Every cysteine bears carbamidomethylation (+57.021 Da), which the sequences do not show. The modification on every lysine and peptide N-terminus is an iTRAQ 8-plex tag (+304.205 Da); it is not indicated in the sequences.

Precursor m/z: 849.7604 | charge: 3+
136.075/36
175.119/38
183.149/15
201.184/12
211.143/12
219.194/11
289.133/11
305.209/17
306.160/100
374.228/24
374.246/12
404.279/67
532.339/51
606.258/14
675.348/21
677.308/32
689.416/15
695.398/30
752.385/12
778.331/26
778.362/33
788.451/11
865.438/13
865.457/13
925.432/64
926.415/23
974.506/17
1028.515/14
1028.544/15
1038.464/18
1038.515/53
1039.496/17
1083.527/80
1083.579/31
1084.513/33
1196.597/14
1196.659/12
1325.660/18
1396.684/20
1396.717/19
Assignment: VQYTDDGLEAIIFTAQGDMR, probability 99%
Modified residues: only the fixed ones; Formula: C104[13C]7H175N28[15N]O37S; Theoretical neutral mass: 2546.2630 Da; Precursor mass error: -1.4 ppm; Backbone bonds with an ion: 14 of 19
Ions assigned: Imm-Y at 136.075, y1 at 175.119, y2-NH3 at 289.133, y2 at 306.160, IIF internal at 374.246, b1 at 404.279, b2 at 532.339, y5 at 606.258, y6 at 677.308, b3 at 695.398, y14-H2O^2 at 752.385, y7 at 778.362, y8 at 925.432, y9 at 1038.515, b7 at 1083.527, b8 at 1196.597, b9 at 1325.660, b10 at 1396.684

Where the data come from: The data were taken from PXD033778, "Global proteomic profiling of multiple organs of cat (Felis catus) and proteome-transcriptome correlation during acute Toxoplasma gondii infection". Sample source (organism): Felis catus. Sample details: time: 7 days post-infection. The digesting enzyme was trypsin. The instrument in this experiment was TripleTOF 5600.